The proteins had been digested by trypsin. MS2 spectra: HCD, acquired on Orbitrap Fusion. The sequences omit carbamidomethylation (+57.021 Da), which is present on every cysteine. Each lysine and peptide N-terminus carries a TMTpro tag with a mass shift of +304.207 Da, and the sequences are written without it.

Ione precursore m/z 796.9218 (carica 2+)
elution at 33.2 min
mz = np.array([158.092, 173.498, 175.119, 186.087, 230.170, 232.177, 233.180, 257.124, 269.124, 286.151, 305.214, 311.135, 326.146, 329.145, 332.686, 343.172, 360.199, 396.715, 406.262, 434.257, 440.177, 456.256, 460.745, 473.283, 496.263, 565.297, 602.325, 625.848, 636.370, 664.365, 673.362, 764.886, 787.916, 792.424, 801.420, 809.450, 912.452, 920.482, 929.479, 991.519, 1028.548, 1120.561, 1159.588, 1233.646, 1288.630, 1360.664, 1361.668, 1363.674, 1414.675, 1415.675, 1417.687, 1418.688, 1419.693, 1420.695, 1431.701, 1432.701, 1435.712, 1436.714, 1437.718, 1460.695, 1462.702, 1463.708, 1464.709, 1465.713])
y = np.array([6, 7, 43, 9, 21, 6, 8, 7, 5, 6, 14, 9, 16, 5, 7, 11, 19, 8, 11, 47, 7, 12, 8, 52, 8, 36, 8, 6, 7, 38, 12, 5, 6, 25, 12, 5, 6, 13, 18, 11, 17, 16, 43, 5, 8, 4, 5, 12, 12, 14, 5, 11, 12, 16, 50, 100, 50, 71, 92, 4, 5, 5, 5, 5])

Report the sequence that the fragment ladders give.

The precursor m/z of 796.9218 at charge 2+ translates to a neutral mass of 1591.829 Da.

y ladder, read from the C-terminal end, beginning with water plus a proton (19.018):
y1 175.119: +156.101 = R
y3 360.199: +185.080 = a gap that may be A + N, or G + Q (this step gives no order)
y4 473.283: +113.084 = L/I
y5 602.325: +129.042 = E
y6 673.362: +71.037 = A
y7 801.420: +128.058 = Q
y8 929.479: +128.059 = Q
y9 1028.548: +99.069 = V
y10 1159.588: +131.040 = M
What remains between the final y ion and the whole peptide (MH+)? 433.25 = E with the terminal +304.21

Starting from a proton (1.007), the b series reads from the N-terminus:
b1 434.257: +433.250 = E with the terminal +304.21
b2 565.297: +131.040 = M
b3 664.365: +99.068 = V
b4 792.424: +128.059 = Q
b5 920.482: +128.058 = Q
b6 991.519: +71.037 = A
b7 1120.561: +129.042 = E
b8 1233.646: +113.085 = L/I
Last b -> MH+ - H2O (whole peptide): 341.18 = a gap that this step does not resolve

Result: EMVQQAEL(185.080 Da)R, incomplete where a mass is shown. Each L may be isoleucine.

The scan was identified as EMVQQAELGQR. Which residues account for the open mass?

185.080: GQ, 185.080 by calculation
Total: 1591.831 Da calculated, 1591.829 Da from the precursor.

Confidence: 99%
Peak labels: y1-NH3 158.09 | y1 175.12 | int. GQ 186.09 | int. QQ 257.12 | y2-NH3 286.15 | tag ion 305.21 | int. QAE-H2O 311.14 | int. QAE 329.15 | y3-NH3 343.17 | y3 360.20 | a1 406.26 | b1 434.26 | y4-NH3 456.26 | y4 473.28 | b2 565.30 | y5 602.33 | a3 636.37 | b3 664.37 | y6 673.36 | precursor-H2O^2 787.92 | b4 792.42 | y7 801.42 | y8-NH3 912.45 | b5 920.48 | y8 929.48 | b6 991.52 | y9 1028.55 | b7 1120.56 | y10 1159.59 | b8 1233.65